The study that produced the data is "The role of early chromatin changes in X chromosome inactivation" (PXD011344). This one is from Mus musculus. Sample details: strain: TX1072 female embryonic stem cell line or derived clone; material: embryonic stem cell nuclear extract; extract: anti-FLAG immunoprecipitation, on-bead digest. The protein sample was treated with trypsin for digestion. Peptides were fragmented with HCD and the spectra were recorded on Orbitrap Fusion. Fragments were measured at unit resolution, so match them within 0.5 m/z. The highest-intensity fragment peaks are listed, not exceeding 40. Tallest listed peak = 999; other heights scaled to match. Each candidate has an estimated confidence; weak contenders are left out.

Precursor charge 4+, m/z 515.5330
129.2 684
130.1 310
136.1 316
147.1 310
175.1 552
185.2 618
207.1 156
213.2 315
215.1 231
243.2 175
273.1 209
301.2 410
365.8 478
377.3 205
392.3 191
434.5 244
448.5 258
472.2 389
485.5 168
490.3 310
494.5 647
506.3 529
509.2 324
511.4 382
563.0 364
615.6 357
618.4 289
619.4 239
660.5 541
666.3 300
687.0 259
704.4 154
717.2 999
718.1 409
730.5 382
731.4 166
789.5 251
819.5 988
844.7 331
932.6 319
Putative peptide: HYASEEIKEKLLQLTEK (0.99)
Modifications: none
Formula: C92H151N23O30
Monoisotopic mass: 2058.0997 Da
Matched intensity: 38%
Bonds covered: 8 of 16
Species: Mus musculus
Observed mass: 2058.103 Da
Peak assignments:
y1: 147.1
y3: 377.3
y4: 490.3
y5: 618.4
y6: 731.4
y10++: 615.6
y11+++: 448.5
b2: 301.2
b6: 717.2
y1-H2O: 129.2
a2: 273.1
y14++ or y7: 844.7
prec-H2O++++: 511.4
imm. Y: 136.1
b6 isotope: 718.1